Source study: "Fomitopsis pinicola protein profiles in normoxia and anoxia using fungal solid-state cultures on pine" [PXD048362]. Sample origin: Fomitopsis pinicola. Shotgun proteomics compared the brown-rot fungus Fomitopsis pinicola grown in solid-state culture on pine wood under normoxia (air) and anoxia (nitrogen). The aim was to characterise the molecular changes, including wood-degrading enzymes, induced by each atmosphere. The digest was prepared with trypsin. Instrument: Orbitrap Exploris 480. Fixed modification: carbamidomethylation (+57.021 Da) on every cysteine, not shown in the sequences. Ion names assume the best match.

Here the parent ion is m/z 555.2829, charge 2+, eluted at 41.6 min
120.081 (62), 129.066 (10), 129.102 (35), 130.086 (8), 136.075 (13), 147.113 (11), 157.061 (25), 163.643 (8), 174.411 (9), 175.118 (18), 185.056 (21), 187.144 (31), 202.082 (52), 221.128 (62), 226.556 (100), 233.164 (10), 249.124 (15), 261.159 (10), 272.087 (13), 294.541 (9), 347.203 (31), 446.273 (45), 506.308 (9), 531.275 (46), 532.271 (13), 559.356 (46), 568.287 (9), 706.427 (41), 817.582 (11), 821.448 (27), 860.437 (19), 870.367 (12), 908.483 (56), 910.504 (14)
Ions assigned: 175.118 (y1) | 347.203 (y3) | 446.273 (y4) | 559.356 (y5) | 706.427 (y6) | 821.448 (y7) | 908.483 (y8) | 202.082 (b2) | 185.056 (b2-NH3) | 272.087 (b3-NH3) | 233.164 (internal FL-CO) | 261.159 (internal FL) | 120.081 (immonium F)
Best candidate: SNSDFLVTAR (confidence 0.99)
Modified residues: none
Elemental formula: C47H76N14O17
Mass error: -0.0 ppm
Intensity explained: 48%
Order not shown by the fragments: S1-N2, T8-A9